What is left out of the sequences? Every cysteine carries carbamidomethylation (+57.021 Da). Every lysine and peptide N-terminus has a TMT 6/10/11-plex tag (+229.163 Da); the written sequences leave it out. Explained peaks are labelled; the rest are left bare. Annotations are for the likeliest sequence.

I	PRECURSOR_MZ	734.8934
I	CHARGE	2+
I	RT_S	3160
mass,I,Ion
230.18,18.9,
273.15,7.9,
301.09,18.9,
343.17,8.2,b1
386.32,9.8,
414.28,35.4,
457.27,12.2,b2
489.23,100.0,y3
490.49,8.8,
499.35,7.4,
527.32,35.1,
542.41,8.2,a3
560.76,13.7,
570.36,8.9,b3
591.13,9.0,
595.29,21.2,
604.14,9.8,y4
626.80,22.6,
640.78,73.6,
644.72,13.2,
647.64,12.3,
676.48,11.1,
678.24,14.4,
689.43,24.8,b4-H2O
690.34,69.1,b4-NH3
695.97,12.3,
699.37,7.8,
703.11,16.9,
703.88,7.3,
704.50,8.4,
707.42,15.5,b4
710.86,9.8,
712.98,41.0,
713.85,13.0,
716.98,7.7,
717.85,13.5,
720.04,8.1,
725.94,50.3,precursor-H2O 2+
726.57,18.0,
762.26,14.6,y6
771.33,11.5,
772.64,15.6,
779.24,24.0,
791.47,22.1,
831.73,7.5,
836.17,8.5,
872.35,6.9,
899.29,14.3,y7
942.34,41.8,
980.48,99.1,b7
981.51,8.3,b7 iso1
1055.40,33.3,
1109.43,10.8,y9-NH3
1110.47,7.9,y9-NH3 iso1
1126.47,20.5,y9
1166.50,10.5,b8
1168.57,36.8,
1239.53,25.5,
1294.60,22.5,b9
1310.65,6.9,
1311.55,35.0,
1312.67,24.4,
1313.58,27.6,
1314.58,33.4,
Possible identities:
1) LNLHSADWQR - 0.99
Monoisotopic mass: 1467.7786 Da; Cleavages seen: 8 of 9; Species: Homo sapiens

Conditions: Taxon: Homo sapiens. Proteins were digested with trypsin. The fragmentation method was CID, and the measurements were made on Orbitrap Fusion. Low-resolution MS/MS; allow 0.5 m/z on fragment masses.